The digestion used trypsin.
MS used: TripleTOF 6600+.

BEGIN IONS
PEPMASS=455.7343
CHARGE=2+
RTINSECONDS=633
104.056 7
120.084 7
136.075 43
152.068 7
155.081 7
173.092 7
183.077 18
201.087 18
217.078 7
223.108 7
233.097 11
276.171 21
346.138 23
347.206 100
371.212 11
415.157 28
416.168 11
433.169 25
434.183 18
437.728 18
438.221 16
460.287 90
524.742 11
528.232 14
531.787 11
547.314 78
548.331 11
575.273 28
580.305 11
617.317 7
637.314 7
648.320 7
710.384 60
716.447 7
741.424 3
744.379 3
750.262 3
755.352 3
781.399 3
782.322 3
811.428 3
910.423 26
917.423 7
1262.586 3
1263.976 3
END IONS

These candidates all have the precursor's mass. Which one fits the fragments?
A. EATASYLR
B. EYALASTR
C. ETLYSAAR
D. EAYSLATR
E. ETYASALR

Choose D, EAYSLATR. Matches among the b and y ions: 2 for A, 2 for B, 0 for C, 6 for D and 0 for E.

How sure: firm
Ions assigned:
mz,ion
136.075,imm(Y)
173.092,a2
183.077,b2-H2O
201.087,b2
276.171,y2
346.138,b3-H2O
347.206,y3
433.169,b4-H2O
460.287,y4
547.314,y5
710.384,y6